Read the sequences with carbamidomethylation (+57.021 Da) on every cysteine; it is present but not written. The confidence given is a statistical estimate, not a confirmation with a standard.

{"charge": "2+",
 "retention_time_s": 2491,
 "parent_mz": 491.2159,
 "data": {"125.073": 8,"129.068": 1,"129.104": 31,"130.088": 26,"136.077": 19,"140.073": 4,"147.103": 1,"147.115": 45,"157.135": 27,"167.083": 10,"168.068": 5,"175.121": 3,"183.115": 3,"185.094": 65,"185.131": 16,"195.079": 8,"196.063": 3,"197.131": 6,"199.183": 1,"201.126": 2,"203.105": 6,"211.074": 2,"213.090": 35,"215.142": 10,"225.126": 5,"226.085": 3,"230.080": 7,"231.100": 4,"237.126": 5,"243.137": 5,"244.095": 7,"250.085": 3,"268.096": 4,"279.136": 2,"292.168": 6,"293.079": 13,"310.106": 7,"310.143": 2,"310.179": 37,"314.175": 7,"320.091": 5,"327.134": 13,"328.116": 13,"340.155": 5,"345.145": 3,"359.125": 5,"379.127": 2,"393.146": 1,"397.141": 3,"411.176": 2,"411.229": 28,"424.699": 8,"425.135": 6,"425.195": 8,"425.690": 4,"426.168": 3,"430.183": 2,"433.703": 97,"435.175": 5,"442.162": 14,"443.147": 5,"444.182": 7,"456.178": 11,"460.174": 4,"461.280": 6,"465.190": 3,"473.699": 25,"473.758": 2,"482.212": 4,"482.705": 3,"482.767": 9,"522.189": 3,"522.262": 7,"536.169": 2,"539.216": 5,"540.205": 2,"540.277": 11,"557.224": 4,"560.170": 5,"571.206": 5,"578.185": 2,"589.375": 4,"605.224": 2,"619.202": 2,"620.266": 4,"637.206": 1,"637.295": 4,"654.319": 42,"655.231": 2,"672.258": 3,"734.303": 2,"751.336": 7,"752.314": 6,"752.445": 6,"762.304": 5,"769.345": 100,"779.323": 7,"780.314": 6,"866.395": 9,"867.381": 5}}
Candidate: DPDNETYK
Match confidence: 99%
Modifications: none | Intensity explained: 71% | Cleavages seen: 7 of 7 | Protein match: Small glutamine-rich tetratricopeptide repeat-containing protein alpha (SGTA, O43765) | Precursor neutral mass: 980.417 Da
Fragment annotation: {"y1-H2O": 129.104, "y1-NH3": 130.088, "immonium Y": 136.077, "y1": 147.115, "a2": 185.094, "b2-H2O": 195.079, "internal ET-CO": 203.105, "b2": 213.090, "internal NE-H2O": 226.085, "internal DN": 230.080, "internal ET": 231.100, "internal NE": 244.095, "y2-H2O": 292.168, "b3-H2O": 310.106, "y2": 310.179, "internal PDN": 327.134, "b3": 328.116, "internal NET": 345.145, "internal DNE": 359.125, "y3": 411.229, "y7-H2O^2": 424.699, "b4-NH3": 425.135, "y7-NH3^2": 425.195, "y7^2": 433.703, "b4": 442.162, "internal PDNE": 456.178, "internal DNET": 460.174, "p-H2O^2": 482.212, "p-NH3^2": 482.705, "y4-H2O": 522.262, "y4": 540.277, "internal PDNET": 557.224, "b5": 571.206, "y5-NH3": 637.295, "y5": 654.319, "b6-NH3": 655.231, "b6": 672.258, "y6-H2O": 751.336, "y6-NH3": 752.314, "y6": 769.345, "y7": 866.395}

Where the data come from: Species: Homo sapiens. Precursor fragmentation: HCD.